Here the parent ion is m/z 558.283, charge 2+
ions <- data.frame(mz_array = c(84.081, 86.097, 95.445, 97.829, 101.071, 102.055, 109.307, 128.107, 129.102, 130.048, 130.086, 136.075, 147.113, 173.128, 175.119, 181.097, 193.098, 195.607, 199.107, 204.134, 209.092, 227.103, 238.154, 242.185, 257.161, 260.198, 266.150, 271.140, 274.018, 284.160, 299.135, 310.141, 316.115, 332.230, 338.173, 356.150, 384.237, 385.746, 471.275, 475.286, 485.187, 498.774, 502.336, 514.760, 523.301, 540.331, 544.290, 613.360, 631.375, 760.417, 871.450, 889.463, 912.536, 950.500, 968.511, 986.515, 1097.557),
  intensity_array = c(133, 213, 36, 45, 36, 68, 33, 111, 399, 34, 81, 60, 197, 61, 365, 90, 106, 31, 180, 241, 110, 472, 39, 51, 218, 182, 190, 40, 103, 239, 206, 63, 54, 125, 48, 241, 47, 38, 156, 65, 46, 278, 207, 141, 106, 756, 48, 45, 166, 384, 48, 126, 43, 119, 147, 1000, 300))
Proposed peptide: (fo)-TPEEEGLKGK
Confidence: 0.85
Calculated monoisotopic mass: 1114.5506 Da
Bonds covered: 8 of 9
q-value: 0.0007
Stretches of unproven order: G6-L7
Identified fragments: 147.113 = y1; 204.134 = y2; 332.230 = y3; 502.336 = y5; 631.375 = y6; 760.417 = y7; 889.463 = y8; 986.515 = y9; 130.048 = b1; 227.103 = b2; 485.187 = b4; 129.102 = y1-H2O; 130.086 = y1-NH3; 613.360 = y6-H2O; 871.450 = y8-H2O; 968.511 = y9-H2O; 209.092 = b2-H2O; 102.055 = a1; 199.107 = a2; 242.185 = internal-LK; 316.115 = internal-EEG; 84.081 = imm. K-NH3; 86.097 = imm. L/I

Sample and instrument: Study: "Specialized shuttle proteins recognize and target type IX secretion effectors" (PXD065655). Sample: Flavobacterium johnsoniae. The proteins were cleaved with trypsin. The instrument was Q Exactive Plus. Fragment m/z values are singly charged equivalents where a charge could be assigned, and as recorded otherwise.